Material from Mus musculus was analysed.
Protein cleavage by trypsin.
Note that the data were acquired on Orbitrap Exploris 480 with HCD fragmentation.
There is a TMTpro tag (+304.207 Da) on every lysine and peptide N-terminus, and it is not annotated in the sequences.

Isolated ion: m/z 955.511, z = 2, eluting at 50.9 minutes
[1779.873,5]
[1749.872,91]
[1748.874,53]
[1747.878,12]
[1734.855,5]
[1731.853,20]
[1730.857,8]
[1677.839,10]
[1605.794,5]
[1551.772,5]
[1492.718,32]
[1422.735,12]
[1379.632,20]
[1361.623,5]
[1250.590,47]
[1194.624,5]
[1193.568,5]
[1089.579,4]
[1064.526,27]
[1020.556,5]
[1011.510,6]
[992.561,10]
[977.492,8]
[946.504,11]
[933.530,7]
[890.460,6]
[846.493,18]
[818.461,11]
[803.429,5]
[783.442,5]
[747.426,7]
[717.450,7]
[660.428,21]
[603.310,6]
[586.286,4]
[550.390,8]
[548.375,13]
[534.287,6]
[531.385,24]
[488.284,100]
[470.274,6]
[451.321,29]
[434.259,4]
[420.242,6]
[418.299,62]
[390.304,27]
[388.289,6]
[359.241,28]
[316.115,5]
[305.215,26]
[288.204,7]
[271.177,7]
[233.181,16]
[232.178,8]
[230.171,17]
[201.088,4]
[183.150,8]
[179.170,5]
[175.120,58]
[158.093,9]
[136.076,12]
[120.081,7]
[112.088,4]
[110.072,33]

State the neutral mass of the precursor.
Taking the proton mass 1.00728 off the m/z and then multiplying by 2 gives 1909.007 Da.

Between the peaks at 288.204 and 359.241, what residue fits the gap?
A difference of 71.037 is observed; it matches alanine (A), residue mass 71.037.

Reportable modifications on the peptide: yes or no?
No, none to report.

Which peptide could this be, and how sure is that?
LLEGESSSSLDEAIR, probability 0.99

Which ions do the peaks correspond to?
{"imm(R-NH3)": 112.088, "y1-NH3": 158.093, "y1": 175.120, "internal EA": 201.088, "y2-NH3": 271.177, "y2": 288.204, "tag ion": 305.215, "internal EGE": 316.115, "y3": 359.241, "a1": 390.304, "b1": 418.299, "y4-H2O": 470.274, "y4": 488.284, "b2": 531.385, "y5-NH3": 586.286, "y5": 603.310, "b3": 660.428, "b4": 717.450, "y7": 803.429, "b5": 846.493, "y8": 890.460, "b6": 933.530, "prec-H2O++": 946.504, "y9": 977.492, "a7": 992.561, "b7": 1020.556, "y10": 1064.526, "b8-H2O": 1089.579, "y11": 1193.568, "b9": 1194.624, "y12": 1250.590, "y13-H2O": 1361.623, "y13": 1379.632, "b11": 1422.735, "y14": 1492.718, "b12": 1551.772}

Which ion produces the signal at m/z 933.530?
That peak, m/z 933.530, is b6: the first 6 residues (LLEGES), charge 1+.

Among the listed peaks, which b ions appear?
b1, b2, b3, b4, b5, b6, b7, b9, b11 and b12.

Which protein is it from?
Growth hormone-regulated TBC protein 1 (Grtp1, Q9D3N8), residues 104 to 118.